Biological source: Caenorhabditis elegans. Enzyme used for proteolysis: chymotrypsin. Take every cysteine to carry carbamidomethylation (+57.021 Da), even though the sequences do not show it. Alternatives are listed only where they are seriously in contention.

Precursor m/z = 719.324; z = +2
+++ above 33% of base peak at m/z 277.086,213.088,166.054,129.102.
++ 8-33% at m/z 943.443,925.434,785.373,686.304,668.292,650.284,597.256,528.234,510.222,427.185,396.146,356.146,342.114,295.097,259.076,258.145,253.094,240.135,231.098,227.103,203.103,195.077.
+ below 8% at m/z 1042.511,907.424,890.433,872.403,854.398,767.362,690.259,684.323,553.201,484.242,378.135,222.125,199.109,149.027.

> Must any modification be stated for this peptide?
Yes. To be listed: oxidation on M13.

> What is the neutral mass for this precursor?
Multiplying (m/z − 1.00728) by 2 gives a neutral mass of 1436.633 Da.

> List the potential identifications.
- EKPEEATSAVTEM[Oxidation], 99%

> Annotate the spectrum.
y1 at 166.054 | internal PE-CO at 199.109 | internal PE at 227.103 | y2-CH4SO at 231.098 | b2-H2O at 240.135 | b2 at 258.145 | y2-H2O at 277.086 | y2 at 295.097 | internal PEE at 356.146 | y3-H2O at 378.135 | y3 at 396.146 | internal PEEA at 427.185 | b4 at 484.242 | internal PEEAT at 528.234 | b6 at 684.323 | b7-H2O at 767.362 | b7 at 785.373 | b8-H2O at 854.398 | b8 at 872.403 | b9-H2O at 925.434 | b9 at 943.443 | b10 at 1042.511

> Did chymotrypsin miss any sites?
Missed cleavages: none.

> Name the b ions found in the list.
b2, b4, b6, b7, b8, b9 and b10.